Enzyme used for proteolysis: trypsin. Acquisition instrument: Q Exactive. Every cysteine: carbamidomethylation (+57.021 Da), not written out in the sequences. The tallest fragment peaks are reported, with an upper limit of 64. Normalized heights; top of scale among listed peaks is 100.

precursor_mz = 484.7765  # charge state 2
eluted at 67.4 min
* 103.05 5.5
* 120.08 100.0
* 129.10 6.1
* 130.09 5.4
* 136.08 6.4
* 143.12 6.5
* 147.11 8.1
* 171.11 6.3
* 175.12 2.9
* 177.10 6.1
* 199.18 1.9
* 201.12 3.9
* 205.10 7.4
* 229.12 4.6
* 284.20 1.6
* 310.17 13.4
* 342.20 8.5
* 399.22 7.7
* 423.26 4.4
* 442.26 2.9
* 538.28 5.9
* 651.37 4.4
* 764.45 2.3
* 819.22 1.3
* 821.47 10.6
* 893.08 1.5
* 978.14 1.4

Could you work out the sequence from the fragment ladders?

Charge 2+ and m/z 484.7765 put the neutral mass of the precursor at 967.538 Da.

y ladder, read from the C-terminal end, beginning with water plus a proton (19.018):
y1 147.11: +128.09 = K
y2 310.17: +163.06 = Y
y3 423.26: +113.09 = L/I
y4 538.28: +115.02 = D
y5 651.37: +113.09 = L/I
y6 764.45: +113.08 = L/I
y7 821.47: +57.02 = G
Remainder from the last y ion to MH+: 147.08 = F

FGLLDIYK matches; calculated mass 967.538 Da. Note that the steps do not separate L from I.

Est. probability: 99%
Ion assignments: Imm-F at 120.08; y1-H2O at 129.10; y1-NH3 at 130.09; Imm-Y at 136.08; int GL-CO at 143.12; y1 at 147.11; int GL at 171.11; a2 at 177.10; int LD-CO at 201.12; b2 at 205.10; int LD at 229.12; int GLL at 284.20; y2 at 310.17; int LLD at 342.20; int GLLD at 399.22; y3 at 423.26; y4 at 538.28; y5 at 651.37; y6 at 764.45; y7 at 821.47